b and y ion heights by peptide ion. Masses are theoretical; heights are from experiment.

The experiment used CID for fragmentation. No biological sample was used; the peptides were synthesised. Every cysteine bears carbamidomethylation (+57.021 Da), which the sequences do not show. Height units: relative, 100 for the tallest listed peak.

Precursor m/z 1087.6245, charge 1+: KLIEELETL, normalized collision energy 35
355.270 3 b(3)
484.313 7 b(4)
613.356 14 b(5)
726.440 40 b(6)
733.361 2 y(6)
846.445 2 y(7)
855.482 95 b(7)
956.530 100 b(8)
959.530 1 y(8)

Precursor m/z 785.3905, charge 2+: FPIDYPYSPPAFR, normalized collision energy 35
245.128 2 b(2)
358.213 2 b(3)
467.743 2 y(8)^2
473.239 13 b(4)
490.277 3 y(4)
549.274 3 y(9)^2
587.330 27 y(5)
636.303 19 b(5)
674.362 9 y(6)
711.856 14 y(12)^2
837.425 6 y(7)
896.419 2 b(7)
934.478 100 y(8)
983.451 6 b(8)
1097.542 22 y(9)
1212.568 17 y(10)
1325.652 6 y(11)

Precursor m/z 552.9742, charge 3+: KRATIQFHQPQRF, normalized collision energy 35
166.086 1 y(1)
285.203 6 b(2)
322.187 3 y(2)
349.719 1 b(6)^2
406.712 12 y(6)^2
423.253 3 b(7)^2
450.246 2 y(3)
480.246 4 y(7)^2
491.783 58 b(8)^2
544.275 5 y(8)^2
547.299 100 y(4)
555.812 2 b(9)^2
570.372 3 b(5)
604.338 2 b(10)^2
668.368 4 b(11)^2
675.357 33 y(5)
686.860 5 y(11)^2
698.431 11 b(6)
746.418 7 b(12)^2
764.910 2 y(12)^2
812.416 10 y(6)
845.499 14 b(7)
959.485 4 y(7)
982.558 4 b(8)

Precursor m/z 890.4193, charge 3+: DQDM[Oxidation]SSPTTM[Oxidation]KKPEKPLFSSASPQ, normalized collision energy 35
331.161 2 y(3)
359.120 2 b(3)
506.155 1 b(4)
627.753 1 b(11)^2
644.333 1 y(12)^2
691.800 1 b(12)^2
723.331 1 y(7)
772.428 2 y(14)^2
777.272 1 b(7)
804.848 2 b(14)^2
836.415 5 y(8)
845.945 8 y(15)^2
868.895 24 b(15)^2
878.320 5 b(8)
917.422 1 b(16)^2
933.468 2 y(9)
995.519 7 y(18)^2
1039.035 5 y(19)^2
1047.498 4 b(18)^2
1082.551 8 y(20)^2
1091.014 2 b(19)^2
1126.403 1 b(10)
1134.530 2 b(20)^2
1156.069 9 y(21)^2
1170.048 15 b(21)^2
1190.605 2 y(11)
1213.583 100 y(22)^2
1262.091 3 b(23)^2
1287.658 2 y(12)

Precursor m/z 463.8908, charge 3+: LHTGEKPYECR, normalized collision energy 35
251.150 32 b(2)
335.150 7 y(2)
352.198 3 b(3)
362.658 23 y(5)^2
426.705 34 y(6)^2
519.737 17 y(8)^2
528.261 1 b(9)^2
538.262 2 b(5)
570.261 100 y(9)^2
627.255 3 y(4)
638.791 3 y(10)^2
666.357 2 b(6)
724.308 12 y(5)

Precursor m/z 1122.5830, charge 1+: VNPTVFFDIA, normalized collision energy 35
511.287 4 b(5)
612.303 4 y(5)
658.356 5 b(6)
711.371 2 y(6)
805.424 8 b(7)
909.472 20 y(8)
920.451 16 b(8)
1033.535 100 b(9)

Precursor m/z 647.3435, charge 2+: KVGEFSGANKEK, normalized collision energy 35
228.171 5 b(2)
276.155 7 y(2)
324.671 1 b(6)^2
353.182 2 b(7)^2
404.250 7 y(3)
414.235 10 b(4)
440.730 10 y(8)^2
505.251 7 y(9)^2
509.769 5 b(10)^2
518.293 12 y(4)
533.762 48 y(10)^2
561.303 16 b(5)
574.291 91 b(11)^2
583.296 100 y(11)^2
589.330 13 y(5)
705.357 5 b(7)
733.384 39 y(7)
776.394 13 b(8)
880.452 46 y(8)
890.437 19 b(9)
1009.495 6 y(9)
1018.532 35 b(10)
1066.516 89 y(10)
1147.574 25 b(11)
1165.585 47 y(11)

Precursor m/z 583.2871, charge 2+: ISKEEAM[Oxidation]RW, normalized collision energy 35
201.123 2 b(2)
329.218 7 b(3)
361.198 7 y(2)
458.261 27 b(4)
481.242 27 b(8)^2
483.229 100 y(7)^2
508.234 11 y(3)
526.745 86 y(8)^2
658.341 4 b(6)
708.313 43 y(5)
805.376 4 b(7)
837.356 59 y(6)
965.451 9 y(7)
1052.483 4 y(8)

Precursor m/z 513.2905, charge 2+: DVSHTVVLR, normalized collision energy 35
175.119 8 y(1)
215.103 7 b(2)
288.203 6 y(2)
302.135 2 b(3)
362.727 25 y(6)^2
387.271 10 y(3)
406.243 100 y(7)^2
439.194 8 b(4)
455.777 21 y(8)^2
486.340 23 y(4)
540.241 7 b(5)
587.388 40 y(5)
639.310 3 b(6)
724.446 21 y(6)
738.378 3 b(7)
811.478 34 y(7)
851.462 5 b(8)

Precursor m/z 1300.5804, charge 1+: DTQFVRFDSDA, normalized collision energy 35
492.209 2 b(4)
591.277 1 b(5)
747.378 4 b(6)
894.447 15 b(7)
956.447 2 y(8)
1009.474 66 b(8)
1084.506 2 y(9)
1096.506 26 b(9)
1185.553 100 y(10)
1211.533 100 b(10)